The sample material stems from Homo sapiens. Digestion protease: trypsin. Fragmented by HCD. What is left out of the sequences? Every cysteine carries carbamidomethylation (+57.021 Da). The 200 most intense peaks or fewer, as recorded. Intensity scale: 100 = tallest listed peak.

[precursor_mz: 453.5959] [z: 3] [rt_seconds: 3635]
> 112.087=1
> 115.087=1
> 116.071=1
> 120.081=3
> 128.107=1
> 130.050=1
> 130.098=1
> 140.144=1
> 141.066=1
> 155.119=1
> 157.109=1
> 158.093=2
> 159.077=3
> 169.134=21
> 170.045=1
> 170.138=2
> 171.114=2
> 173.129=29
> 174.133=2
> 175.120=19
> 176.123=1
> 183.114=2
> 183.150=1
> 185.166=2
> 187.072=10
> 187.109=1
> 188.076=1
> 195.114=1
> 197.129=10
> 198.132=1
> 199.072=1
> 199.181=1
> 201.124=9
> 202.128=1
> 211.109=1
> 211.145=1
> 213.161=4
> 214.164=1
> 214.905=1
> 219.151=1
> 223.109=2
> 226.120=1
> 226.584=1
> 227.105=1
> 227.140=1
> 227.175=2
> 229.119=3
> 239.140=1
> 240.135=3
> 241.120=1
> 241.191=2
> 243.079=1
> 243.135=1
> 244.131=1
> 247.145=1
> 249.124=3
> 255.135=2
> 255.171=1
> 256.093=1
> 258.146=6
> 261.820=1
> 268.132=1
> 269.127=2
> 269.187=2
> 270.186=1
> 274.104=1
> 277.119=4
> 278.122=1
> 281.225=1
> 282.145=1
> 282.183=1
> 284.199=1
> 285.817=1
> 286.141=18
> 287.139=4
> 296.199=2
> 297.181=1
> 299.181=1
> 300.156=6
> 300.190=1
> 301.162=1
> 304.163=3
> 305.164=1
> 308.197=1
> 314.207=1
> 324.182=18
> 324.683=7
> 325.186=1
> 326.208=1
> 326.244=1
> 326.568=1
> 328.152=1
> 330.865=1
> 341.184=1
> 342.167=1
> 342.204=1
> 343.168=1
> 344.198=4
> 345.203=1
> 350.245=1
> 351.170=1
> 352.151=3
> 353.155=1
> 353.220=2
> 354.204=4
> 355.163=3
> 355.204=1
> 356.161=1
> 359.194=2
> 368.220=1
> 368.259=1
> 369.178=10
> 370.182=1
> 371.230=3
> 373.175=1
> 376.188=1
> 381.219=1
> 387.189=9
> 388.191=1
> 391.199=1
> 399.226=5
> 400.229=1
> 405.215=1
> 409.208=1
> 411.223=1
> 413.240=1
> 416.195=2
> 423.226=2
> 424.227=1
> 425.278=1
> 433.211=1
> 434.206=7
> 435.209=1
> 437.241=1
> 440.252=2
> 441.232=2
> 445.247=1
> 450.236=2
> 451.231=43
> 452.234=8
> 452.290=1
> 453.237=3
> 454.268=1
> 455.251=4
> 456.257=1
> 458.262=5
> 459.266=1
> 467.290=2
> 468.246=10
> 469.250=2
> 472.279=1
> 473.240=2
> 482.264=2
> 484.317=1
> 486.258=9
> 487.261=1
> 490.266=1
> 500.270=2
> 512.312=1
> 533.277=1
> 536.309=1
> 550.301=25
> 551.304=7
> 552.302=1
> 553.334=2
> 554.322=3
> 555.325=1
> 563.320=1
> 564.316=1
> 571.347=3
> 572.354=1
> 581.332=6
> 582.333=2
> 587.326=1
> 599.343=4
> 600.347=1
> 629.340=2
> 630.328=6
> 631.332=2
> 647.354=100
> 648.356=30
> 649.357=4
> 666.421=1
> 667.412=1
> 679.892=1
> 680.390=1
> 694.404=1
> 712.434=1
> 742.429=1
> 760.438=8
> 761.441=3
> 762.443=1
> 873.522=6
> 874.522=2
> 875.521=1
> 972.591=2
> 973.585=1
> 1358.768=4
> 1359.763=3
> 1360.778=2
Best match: SLGEVLLPVFER
Probability: 0.99
PTMs: none; Precursor error: +3.9 ppm; Explained intensity: 86%; Bond coverage: 10 of 11; Source protein: Pleckstrin homology domain-containing family G member 5 (PLEKHG5, O94827); Location: 99-110; Organism: Homo sapiens
Ion assignments: {"112.087": "imm R-NH3", "120.081": "imm F", "157.109": "y1-H2O+", "158.093": "y1-NH3+", "159.077": "internal GE-CO", "169.134": "internal PV-CO", "170.138": "internal PV-CO M+1", "171.114": "internal LG", "173.129": "a2+", "174.133": "a2+ M+1", "175.120": "y1+", "176.123": "y1+ M+1", "183.114": "b2-H2O+", "183.150": "internal LP-CO", "185.166": "internal VL-CO", "187.072": "internal GE", "188.076": "internal GE M+1", "197.129": "internal PV", "198.132": "internal PV M+1", "199.181": "internal LL-CO", "201.124": "b2+", "202.128": "b2+ M+1", "211.109": "internal EV-H2O", "211.145": "internal LP", "213.161": "internal VL", "214.164": "internal VL M+1", "219.151": "internal VF-CO", "226.120": "y3++", "227.175": "internal LL", "229.119": "internal EV", "240.135": "b3-H2O+", "247.145": "internal VF", "249.124": "internal FE-CO", "258.146": "b3+", "268.132": "internal GEV-H2O", "277.119": "internal FE", "278.122": "internal FE M+1", "282.145": "internal LGE-H2O", "286.141": "internal GEV", "287.139": "y2-NH3+", "300.156": "internal LGE", "301.162": "internal LGE M+1", "304.163": "y2+", "305.164": "y2+ M+1", "324.182": "y5++", "324.683": "y5++ M+1", "325.186": "y5++ M+2", "326.244": "internal VLL", "342.204": "internal EVL", "344.198": "internal PVF", "345.203": "internal PVF M+1", "359.194": "a4+", "369.178": "b4-H2O+", "370.182": "b4-H2O+ M+1", "376.188": "internal VFE", "387.189": "b4+", "388.191": "b4+ M+1", "399.226": "internal LGEV", "400.229": "internal LGEV M+1", "434.206": "y3-NH3+", "435.209": "y3-NH3+ M+1", "451.231": "y3+", "452.234": "y3+ M+1", "453.237": "y3+ M+2", "458.262": "a5+", "459.266": "a5+ M+1", "468.246": "b5-H2O+", "469.250": "b5-H2O+ M+1", "473.240": "internal PVFE", "486.258": "b5+", "487.261": "b5+ M+1", "533.277": "y4-NH3+", "550.301": "y4+", "551.304": "y4+ M+1", "552.302": "y4+ M+2", "571.347": "a6+", "572.354": "a6+ M+1", "581.332": "b6-H2O+", "582.333": "b6-H2O+ M+1", "599.343": "b6+", "600.347": "b6+ M+1", "629.340": "y5-H2O+", "630.328": "y5-NH3+", "631.332": "y5-NH3+ M+1", "647.354": "y5+", "648.356": "y5+ M+1", "649.357": "y5+ M+2", "679.892": "precursor++", "680.390": "precursor++ M+1", "712.434": "b7+", "742.429": "y6-H2O+", "760.438": "y6+", "761.441": "y6+ M+1", "762.443": "y6+ M+2", "873.522": "y7+", "874.522": "y7+ M+1", "875.521": "y7+ M+2", "972.591": "y8+", "1358.768": "precursor+", "1359.763": "precursor+ M+1"}